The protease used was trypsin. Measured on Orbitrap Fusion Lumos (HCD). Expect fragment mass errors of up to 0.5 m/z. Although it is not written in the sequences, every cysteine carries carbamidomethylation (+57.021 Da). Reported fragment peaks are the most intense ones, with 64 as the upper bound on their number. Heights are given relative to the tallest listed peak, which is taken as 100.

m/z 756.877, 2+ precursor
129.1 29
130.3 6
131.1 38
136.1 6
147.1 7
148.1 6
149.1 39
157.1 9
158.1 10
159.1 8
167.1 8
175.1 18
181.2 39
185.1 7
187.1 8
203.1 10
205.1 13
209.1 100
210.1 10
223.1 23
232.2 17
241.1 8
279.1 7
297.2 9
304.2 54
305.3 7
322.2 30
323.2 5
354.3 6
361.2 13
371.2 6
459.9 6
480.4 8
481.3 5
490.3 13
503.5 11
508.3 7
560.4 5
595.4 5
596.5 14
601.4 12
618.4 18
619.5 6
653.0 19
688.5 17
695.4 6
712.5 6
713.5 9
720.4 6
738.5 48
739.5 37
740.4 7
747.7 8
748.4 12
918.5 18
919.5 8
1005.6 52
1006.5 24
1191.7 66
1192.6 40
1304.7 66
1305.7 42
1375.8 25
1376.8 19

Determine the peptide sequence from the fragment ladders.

The neutral mass calculated from the precursor m/z 756.877 and charge 2+ is 1511.739 Da.

For the y series, read from the C-terminus and start from water plus a proton (19.018):
y1 175.1: +156.1 = R
y2 232.2: +57.1 = G
y3 361.2: +129.0 = E
y5 618.4: +257.2 = a gap that may be A + W, or C(+57.02) + P, or E + K/Q, or R + T (this step gives no order)
y7 918.5: +300.1 = a gap that may be H + Y, or N + W (this step gives no order)
y8 1005.6: +87.1 = S
y9 1191.7: +186.1 = W
y10 1304.7: +113.0 = L/I
y11 1375.8: +71.1 = A
From the last y ion to the whole peptide (MH+): 136.9 = H

The b series goes from the N-terminus, and its starting value is a proton (1.007):
b2 209.1: +208.1 = a gap that may be A + H (this step gives no order)
b3 322.2: +113.1 = L/I
b4 508.3: +186.1 = W
b5 595.4: +87.1 = S

From these steps alone: HALWS<gap 300.1><gap 257.2>EGR. L is written for L/I.

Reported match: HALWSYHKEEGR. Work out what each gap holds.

YH accounts for the 300.1 gap (calc. 300.122).
KE accounts for the 257.2 gap (calc. 257.138).
The peptide's calculated mass is 1511.727 Da.

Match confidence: firm
Fragment assignments: 136.1: imm. Y, 157.1: y1-H2O, 175.1: y1, 181.2: a2, 209.1: b2, 232.2: y2, 304.2: b3-H2O, 322.2: b3, 361.2: y3, 459.9: y7²⁺, 480.4: a4, 490.3: y4 or b4-H2O, 503.5: y8²⁺ or b8-H2O²⁺, 508.3: b4, 595.4: b5, 596.5: y9²⁺, 601.4: y5-NH3, 618.4: y5, 619.5: y5 iso1, 653.0: y10²⁺, 688.5: y11²⁺, 738.5: y6-NH3, 747.7: p-H2O²⁺, 918.5: y7, 919.5: y7 iso1, 1005.6: y8, 1191.7: y9, 1192.6: y9 iso1, 1304.7: y10, 1305.7: y10 iso1, 1375.8: y11, 1376.8: y11 iso1